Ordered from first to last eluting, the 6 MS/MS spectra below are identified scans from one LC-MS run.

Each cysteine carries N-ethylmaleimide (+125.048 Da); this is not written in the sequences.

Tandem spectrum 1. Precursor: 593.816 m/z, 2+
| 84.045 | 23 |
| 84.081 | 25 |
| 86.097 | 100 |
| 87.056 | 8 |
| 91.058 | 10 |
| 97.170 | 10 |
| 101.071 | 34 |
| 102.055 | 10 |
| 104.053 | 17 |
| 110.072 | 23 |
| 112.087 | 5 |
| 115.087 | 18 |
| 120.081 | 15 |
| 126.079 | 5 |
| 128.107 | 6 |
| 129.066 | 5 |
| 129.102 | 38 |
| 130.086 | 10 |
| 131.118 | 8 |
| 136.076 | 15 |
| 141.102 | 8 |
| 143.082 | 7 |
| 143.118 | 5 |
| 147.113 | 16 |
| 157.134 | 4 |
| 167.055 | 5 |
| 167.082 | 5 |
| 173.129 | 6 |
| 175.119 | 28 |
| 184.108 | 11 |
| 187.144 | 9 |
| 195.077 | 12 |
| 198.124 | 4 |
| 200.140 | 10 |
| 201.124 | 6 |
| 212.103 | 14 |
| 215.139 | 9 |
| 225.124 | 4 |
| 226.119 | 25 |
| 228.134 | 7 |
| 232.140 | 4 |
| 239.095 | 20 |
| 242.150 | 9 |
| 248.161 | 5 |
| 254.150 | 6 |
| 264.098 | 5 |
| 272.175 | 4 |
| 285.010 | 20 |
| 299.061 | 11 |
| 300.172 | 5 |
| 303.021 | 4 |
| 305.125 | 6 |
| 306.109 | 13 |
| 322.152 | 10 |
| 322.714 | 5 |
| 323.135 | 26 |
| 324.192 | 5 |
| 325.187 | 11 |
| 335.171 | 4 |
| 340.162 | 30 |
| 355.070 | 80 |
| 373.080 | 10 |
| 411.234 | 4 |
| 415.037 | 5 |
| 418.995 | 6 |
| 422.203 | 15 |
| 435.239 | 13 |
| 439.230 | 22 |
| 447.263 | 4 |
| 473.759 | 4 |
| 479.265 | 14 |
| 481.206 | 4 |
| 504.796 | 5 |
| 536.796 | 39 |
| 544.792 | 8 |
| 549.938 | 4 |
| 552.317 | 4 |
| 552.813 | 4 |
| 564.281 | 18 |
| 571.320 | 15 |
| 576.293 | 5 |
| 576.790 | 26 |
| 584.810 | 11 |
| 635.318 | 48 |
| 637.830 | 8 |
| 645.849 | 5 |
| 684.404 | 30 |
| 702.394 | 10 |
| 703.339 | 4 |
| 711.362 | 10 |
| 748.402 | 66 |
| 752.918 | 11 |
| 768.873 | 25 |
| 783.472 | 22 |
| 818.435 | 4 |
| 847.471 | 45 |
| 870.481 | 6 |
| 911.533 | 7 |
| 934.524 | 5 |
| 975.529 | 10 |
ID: NPQVLAEIM[+15.9949]R
Probability correct: 99%
Chemical formula: C50H87N15O16S; Share of listed intensity explained: 55%; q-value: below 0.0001; Source protein: GH01576p (msk, Q86NK4); Residues: 492-501; Species: Drosophila melanogaster; Order not shown by the fragments: none
Annotated peaks: {"immonium E-H2O": 84.045, "immonium L/I": 86.097, "a1": 87.056, "immonium Q": 101.071, "immonium E": 102.055, "immonium M": 104.053, "immonium R-NH3": 112.087, "y1": 175.119, "a2": 184.108, "b2-NH3": 195.077, "PQ-CO internal": 198.124, "QV-CO internal": 200.140, "b2": 212.103, "PQ internal": 226.119, "QV internal": 228.134, "y2-NH3": 305.125, "y2": 322.152, "b3-NH3": 323.135, "PQV internal": 325.187, "b3": 340.162, "a4": 411.234, "b4-NH3": 422.203, "y3": 435.239, "b4": 439.230, "y8-H2O++": 479.265, "y9-CH4SO++": 504.796, "y9++": 536.796, "b5": 552.317, "y4": 564.281, "y5-CH4SO": 571.320, "precursor-H2O++": 584.810, "y5": 635.318, "y6-CH4SO": 684.404, "y6": 748.402, "y7-CH4SO": 783.472, "y7": 847.471, "y8-CH4SO": 911.533, "y8": 975.529}

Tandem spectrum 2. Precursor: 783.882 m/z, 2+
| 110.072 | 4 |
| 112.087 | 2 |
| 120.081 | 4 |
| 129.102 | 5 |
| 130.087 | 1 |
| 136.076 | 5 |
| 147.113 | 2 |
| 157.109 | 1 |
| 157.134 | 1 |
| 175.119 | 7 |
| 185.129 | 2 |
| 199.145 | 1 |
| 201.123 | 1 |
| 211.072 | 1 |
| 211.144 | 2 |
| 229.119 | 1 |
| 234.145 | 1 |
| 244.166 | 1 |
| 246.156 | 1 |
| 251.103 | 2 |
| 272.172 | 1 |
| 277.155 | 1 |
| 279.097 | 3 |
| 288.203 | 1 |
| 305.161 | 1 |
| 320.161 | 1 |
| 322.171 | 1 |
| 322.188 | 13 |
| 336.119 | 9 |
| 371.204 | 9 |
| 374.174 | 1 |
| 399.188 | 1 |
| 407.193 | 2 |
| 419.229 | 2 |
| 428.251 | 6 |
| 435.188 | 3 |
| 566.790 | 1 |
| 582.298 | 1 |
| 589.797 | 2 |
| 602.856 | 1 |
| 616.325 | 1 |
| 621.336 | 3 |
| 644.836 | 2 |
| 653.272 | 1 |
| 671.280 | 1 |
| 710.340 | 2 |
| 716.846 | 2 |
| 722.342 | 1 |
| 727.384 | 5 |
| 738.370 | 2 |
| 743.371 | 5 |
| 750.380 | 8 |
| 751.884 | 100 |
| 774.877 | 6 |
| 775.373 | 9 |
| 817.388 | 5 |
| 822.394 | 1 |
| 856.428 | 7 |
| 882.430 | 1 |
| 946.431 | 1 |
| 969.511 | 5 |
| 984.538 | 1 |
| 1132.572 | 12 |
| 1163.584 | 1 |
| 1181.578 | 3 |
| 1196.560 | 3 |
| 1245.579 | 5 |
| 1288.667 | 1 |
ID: DYGVYLESSGHALR
Probability correct: 90%
Chemical formula: C69H103N19O23; Share of listed intensity explained: 33%; Order not shown by the fragments: D1-Y2, S8-A12
Annotated peaks: {"immonium H": 110.072, "immonium R-NH3": 112.087, "immonium Y": 136.076, "y1-H2O": 157.109, "y1": 175.119, "a2": 251.103, "b2": 279.097, "y2": 288.203, "YGV internal": 320.161, "HAL internal": 322.188, "b3": 336.119, "a4": 407.193, "b4": 435.188, "y10++": 566.790, "y11++": 616.325, "y12++": 644.836, "y7": 727.384, "precursor-H2O++": 774.877, "precursor-NH3++": 775.373, "y8": 856.428, "y9": 969.511, "y10": 1132.572, "y12": 1288.667}

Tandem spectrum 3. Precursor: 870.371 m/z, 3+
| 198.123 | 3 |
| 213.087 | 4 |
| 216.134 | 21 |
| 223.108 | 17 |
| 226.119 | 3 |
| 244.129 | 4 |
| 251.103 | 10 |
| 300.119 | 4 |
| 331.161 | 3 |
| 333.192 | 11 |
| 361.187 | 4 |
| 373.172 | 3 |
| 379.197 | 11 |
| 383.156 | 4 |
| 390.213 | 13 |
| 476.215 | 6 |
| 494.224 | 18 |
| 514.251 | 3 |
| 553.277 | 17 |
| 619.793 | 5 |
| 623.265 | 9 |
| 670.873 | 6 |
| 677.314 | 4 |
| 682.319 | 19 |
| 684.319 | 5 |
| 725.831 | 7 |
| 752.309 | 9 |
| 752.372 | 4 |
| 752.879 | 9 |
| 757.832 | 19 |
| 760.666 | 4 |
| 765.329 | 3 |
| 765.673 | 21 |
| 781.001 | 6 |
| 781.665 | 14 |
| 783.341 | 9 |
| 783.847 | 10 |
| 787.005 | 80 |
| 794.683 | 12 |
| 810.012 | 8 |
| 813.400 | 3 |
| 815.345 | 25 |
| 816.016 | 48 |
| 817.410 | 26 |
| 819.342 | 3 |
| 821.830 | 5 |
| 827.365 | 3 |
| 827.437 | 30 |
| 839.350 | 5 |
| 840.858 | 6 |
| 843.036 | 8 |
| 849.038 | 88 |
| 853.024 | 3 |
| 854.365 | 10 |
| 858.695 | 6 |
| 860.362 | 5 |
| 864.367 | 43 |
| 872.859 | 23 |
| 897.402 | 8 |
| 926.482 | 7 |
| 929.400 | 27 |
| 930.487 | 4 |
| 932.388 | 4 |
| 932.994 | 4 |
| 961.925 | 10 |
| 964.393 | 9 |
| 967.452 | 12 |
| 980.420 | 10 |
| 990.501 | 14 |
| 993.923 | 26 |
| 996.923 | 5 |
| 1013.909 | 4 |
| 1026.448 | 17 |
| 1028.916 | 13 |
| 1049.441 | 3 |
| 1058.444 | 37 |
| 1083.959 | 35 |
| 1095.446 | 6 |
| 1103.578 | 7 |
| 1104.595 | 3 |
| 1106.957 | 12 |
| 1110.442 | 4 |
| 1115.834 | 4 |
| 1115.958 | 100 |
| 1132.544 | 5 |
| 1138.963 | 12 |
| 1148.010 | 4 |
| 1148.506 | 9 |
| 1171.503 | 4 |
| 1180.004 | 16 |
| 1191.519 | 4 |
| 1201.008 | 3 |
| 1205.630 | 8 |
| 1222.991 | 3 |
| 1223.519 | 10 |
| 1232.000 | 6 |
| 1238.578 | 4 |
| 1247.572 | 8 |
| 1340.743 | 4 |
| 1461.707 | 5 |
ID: YSKDEEIDDM[+15.9949]ERDLGDEYGWK
Probability correct: 99%
Chemical formula: C111H161N27O44S; Share of listed intensity explained: 75%; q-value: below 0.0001; Source protein: Transmembrane 9 superfamily member (TM9SF3, Q9VRN1); Residues: 258-278; Species: Drosophila melanogaster; Order not shown by the fragments: R12-D13, G15-D16
Annotated peaks: {"SK-H2O internal": 198.123, "SK internal": 216.134, "a2": 223.108, "KD internal": 244.129, "b2": 251.103, "SKD internal": 331.161, "y2": 333.192, "b3-H2O": 361.187, "KDE internal": 373.172, "b3": 379.197, "y3": 390.213, "b4-H2O": 476.215, "b4": 494.224, "y4": 553.277, "y10++": 619.793, "b5": 623.265, "y5": 682.319, "y11++": 684.319, "y12-CH4SO++": 725.831, "b6": 752.309, "y12++": 757.832, "y19+++": 787.005, "y13++": 815.345, "y20+++": 816.016, "b13++": 821.830, "y14-CH4SO++": 840.858, "precursor-CH4SO+++": 849.038, "y7": 854.365, "precursor-H2O+++": 864.367, "y14++": 872.859, "y15-CH4SO++": 897.402, "y15++": 929.400, "y16-CH4SO++": 961.925, "b16++": 964.393, "y8": 967.452, "b8": 980.420, "y16++": 993.923, "y17-CH4SO++": 1026.448, "b17++": 1028.916, "y17-H2O++": 1049.441, "y17++": 1058.444, "y18-CH4SO++": 1083.959, "b9": 1095.446, "y18-H2O++": 1106.957, "b18++": 1110.442, "y18++": 1115.958, "b19++": 1138.963, "y19-CH4SO++": 1148.010, "y19-CH4SO++ isotope": 1148.506, "y19++": 1180.004, "y20-CH4SO++": 1191.519, "b20-H2O++": 1222.991, "y20++": 1223.519, "b20++": 1232.000, "y10": 1238.578}

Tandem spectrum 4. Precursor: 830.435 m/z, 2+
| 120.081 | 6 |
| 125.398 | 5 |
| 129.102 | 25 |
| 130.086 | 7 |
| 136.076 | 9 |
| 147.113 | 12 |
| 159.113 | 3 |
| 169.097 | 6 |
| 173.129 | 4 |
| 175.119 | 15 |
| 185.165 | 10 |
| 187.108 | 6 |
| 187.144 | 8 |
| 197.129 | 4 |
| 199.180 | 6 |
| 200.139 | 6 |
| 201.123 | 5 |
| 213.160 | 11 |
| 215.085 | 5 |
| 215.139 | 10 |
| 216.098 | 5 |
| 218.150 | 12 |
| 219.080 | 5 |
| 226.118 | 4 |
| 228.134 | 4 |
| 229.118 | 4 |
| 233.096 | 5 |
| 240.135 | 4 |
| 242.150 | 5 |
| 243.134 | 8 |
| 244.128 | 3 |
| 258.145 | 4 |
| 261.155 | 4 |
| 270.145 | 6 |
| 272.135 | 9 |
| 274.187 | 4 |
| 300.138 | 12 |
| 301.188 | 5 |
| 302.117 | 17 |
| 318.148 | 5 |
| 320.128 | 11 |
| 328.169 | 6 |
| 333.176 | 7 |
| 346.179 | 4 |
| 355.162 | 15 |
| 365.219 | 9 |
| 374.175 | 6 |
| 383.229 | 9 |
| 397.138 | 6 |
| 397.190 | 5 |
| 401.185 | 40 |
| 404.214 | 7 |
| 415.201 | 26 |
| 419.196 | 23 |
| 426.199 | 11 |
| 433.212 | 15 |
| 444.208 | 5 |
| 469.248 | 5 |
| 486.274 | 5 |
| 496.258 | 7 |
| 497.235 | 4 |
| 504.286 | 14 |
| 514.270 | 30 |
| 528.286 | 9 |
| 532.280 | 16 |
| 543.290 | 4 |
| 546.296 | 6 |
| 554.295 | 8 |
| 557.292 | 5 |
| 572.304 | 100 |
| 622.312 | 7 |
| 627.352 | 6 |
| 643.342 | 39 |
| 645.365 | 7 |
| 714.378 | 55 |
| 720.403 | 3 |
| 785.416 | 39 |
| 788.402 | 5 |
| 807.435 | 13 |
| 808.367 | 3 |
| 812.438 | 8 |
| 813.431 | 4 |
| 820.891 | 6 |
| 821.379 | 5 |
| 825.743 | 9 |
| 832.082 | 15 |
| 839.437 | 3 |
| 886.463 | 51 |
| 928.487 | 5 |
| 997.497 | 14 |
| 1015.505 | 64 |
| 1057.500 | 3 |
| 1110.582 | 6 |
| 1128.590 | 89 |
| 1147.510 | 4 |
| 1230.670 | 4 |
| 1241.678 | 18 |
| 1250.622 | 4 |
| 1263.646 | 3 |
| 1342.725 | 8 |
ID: VSMTIIETAAAPAADAK
Probability correct: 99%
Chemical formula: C71H122N18O25S; Share of listed intensity explained: 73%; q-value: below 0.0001; Source protein: Muscle-specific protein 300 kDa (Msp300, M9MRD1); Residues: 9378-9394; Species: Drosophila melanogaster; Order not shown by the fragments: V1-S2, P12-A13
Annotated peaks: {"y1-H2O": 129.102, "y1-NH3": 130.086, "y1": 147.113, "a2": 159.113, "b2-H2O": 169.097, "b2": 187.108, "TI-CO internal": 187.144, "TI-H2O internal": 197.129, "y2-H2O": 200.139, "y2-NH3": 201.123, "MT-H2O internal": 215.085, "TI internal": 215.139, "y2": 218.150, "SM internal": 219.080, "TAA-H2O internal": 226.118, "MT internal": 233.096, "AAP internal": 240.135, "IE internal": 243.134, "TAA internal": 244.128, "b3-H2O": 300.138, "SMT-H2O internal": 302.117, "b3": 318.148, "SMT internal": 320.128, "MTI-H2O internal": 328.169, "y3": 333.176, "MTI internal": 346.179, "PAAD internal": 355.162, "b4-H2O": 401.185, "y4": 404.214, "b4": 419.196, "PAADA internal": 426.199, "SMTI internal": 433.212, "a5": 504.286, "b5-H2O": 514.270, "b5": 532.280, "y6-H2O": 554.295, "y6": 572.304, "b6-H2O": 627.352, "y7": 643.342, "b6": 645.365, "y8": 714.378, "y9": 785.416, "y10": 886.463, "b9-H2O": 928.487, "y11-H2O": 997.497, "y11": 1015.505, "y12-H2O": 1110.582, "y12": 1128.590, "y13": 1241.678, "y14": 1342.725}

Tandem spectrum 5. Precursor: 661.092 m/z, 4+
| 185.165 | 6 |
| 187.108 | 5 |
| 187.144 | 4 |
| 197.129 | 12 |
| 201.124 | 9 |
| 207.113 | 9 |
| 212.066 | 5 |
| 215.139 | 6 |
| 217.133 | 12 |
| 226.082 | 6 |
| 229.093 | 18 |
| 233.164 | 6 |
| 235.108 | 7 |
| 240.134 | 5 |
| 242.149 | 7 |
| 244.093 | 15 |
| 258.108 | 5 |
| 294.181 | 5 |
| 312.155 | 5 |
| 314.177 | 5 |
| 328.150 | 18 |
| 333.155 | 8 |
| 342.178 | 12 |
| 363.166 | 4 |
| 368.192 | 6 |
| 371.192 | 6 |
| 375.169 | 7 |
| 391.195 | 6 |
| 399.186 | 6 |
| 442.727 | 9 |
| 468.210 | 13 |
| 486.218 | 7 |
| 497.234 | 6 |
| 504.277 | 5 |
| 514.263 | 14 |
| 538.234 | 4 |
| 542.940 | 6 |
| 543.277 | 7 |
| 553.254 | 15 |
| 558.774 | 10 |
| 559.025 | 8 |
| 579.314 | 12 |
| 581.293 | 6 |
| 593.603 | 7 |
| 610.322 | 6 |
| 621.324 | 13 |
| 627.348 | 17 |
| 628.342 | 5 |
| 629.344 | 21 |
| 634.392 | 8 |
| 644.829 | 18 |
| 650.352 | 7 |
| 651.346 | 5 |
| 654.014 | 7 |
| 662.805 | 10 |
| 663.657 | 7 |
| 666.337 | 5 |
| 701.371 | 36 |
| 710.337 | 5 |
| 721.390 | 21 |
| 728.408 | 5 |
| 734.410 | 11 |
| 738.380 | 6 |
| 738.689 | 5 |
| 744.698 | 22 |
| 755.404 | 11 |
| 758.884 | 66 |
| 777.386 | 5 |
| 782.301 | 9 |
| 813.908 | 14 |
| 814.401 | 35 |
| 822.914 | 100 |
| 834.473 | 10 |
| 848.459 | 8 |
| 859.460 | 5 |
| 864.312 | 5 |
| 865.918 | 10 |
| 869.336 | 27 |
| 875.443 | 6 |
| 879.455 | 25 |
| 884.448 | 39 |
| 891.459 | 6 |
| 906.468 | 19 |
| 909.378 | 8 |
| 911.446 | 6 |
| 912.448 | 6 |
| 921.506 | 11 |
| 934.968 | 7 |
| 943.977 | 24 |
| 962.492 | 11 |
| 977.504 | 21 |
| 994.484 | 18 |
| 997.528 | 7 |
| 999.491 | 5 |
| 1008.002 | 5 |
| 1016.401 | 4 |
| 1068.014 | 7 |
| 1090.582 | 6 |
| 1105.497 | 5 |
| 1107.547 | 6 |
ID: KEQQLQEIQDLEQERELISER
Probability correct: 99%
Chemical formula: C110H185N33O42; Share of listed intensity explained: 46%; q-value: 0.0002; Source protein: Nuclear pore complex protein Nup88 (mbo, Q9GYU8); Residues: 558-578; Species: Drosophila melanogaster; Order not shown by the fragments: K1-Q4, E12-L17, S19-R21
Annotated peaks: {"IS internal": 201.124, "b2-H2O": 240.134, "QL internal": 242.149, "QD internal": 244.093, "EQ internal": 258.108, "b5++": 314.177, "b3-H2O": 368.192, "LQE internal": 371.192, "y3": 391.195, "b7++": 442.727, "EIQD internal": 486.218, "b4-NH3": 497.234, "y4": 504.277, "b4": 514.263, "b5-NH3": 610.322, "b5": 627.348, "y10++": 644.829, "y11++": 701.371, "b6-NH3": 738.380, "b6": 755.404, "y12++": 758.884, "y13-H2O++": 813.908, "y13-NH3++": 814.401, "y13++": 822.914, "y14++": 879.455, "b7": 884.448, "y15-H2O++": 934.968, "y15++": 943.977, "b8": 997.528, "y16-NH3++": 999.491, "y16++": 1008.002}
Likely also present: KLSEYINNFSDEYCK [z=3] - y2 375.169, y3 538.234, b5 621.324, b6 734.410, y5 782.301, y6 869.336, b8 962.492, y7 1016.401

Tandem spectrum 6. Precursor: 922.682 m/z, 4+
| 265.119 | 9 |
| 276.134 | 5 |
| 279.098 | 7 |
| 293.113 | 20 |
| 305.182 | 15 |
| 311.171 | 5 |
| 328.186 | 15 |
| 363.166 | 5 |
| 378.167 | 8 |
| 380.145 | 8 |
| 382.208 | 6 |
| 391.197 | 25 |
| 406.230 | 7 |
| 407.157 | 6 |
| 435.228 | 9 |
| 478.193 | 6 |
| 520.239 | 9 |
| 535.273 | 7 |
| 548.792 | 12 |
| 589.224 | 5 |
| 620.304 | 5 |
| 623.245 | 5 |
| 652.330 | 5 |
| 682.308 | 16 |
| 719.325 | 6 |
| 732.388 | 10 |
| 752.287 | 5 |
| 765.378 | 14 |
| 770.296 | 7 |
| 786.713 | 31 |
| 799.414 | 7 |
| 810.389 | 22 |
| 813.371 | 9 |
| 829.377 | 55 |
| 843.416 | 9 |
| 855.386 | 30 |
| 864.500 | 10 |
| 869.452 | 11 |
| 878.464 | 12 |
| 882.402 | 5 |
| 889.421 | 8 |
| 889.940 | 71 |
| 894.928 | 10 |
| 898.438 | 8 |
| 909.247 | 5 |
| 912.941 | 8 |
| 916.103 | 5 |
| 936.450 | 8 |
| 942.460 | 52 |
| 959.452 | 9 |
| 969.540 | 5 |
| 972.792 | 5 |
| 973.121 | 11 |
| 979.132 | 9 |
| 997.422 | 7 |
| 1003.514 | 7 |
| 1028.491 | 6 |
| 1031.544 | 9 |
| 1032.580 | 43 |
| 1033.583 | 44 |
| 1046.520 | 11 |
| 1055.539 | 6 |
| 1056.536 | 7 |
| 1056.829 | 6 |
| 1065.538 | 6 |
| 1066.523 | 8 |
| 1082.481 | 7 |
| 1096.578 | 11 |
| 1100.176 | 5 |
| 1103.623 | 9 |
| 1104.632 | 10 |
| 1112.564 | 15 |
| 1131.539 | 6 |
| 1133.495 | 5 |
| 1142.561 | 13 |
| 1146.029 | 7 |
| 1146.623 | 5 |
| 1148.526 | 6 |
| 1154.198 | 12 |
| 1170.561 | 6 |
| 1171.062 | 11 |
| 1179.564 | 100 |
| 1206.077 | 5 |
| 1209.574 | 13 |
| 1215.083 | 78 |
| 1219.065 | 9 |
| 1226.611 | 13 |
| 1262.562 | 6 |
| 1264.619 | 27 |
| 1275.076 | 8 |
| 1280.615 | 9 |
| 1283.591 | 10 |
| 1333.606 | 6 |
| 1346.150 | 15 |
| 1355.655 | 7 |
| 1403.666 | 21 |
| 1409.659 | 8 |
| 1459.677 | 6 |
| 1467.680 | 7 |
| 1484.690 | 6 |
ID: NIYESFQDYVAPETLEGDNKYDAGVHGLQEASK
Probability correct: 99%
Chemical formula: C162H239N41O58; Share of listed intensity explained: 40%; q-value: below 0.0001; Source protein: Ubiquitin carboxyl-terminal hydrolase 7 (Usp7, Q9VYQ8); Residues: 386-418; Species: Drosophila melanogaster; Order not shown by the fragments: N1-I2, S5-F6, P12-E13, T14-L15, G17-D22, A23-V25, G27-E30, A31-K33
Annotated peaks: {"y3": 305.182, "SFQ internal": 363.166, "DYV internal": 378.167, "YES internal": 380.145, "b3": 391.197, "QDY internal": 407.157, "y8++": 435.228, "SFQD internal": 478.193, "b4": 520.239, "y11++": 548.792, "y7": 732.388, "y22+++": 786.713, "y23+++": 810.389, "y24+++": 843.416, "y8": 869.452, "b7": 882.402, "y17++": 894.928, "y18++": 959.452, "b8": 997.422, "y29+++": 1056.829, "y20++": 1066.523, "y11": 1096.578, "b20-H2O++": 1148.526, "y31+++": 1154.198, "y22-H2O++": 1170.561, "y22-NH3++": 1171.062, "y22++": 1179.564, "y23-H2O++": 1206.077, "y23++": 1215.083, "y24++": 1264.619, "y25++": 1346.150, "y26++": 1403.666, "y27++": 1467.680}

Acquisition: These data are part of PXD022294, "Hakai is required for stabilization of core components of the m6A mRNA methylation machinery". The sample originates from Drosophila melanogaster. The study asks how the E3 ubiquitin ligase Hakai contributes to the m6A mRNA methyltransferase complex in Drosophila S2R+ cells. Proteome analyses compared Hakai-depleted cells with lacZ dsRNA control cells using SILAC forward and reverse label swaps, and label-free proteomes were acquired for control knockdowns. Recorded for this sample: strain: S2R+; material: cells; genotype: control knockdown (lacZ dsRNA). Peptides were generated by digestion with trypsin. Recorded with HCD fragmentation (instrument: Q Exactive Plus).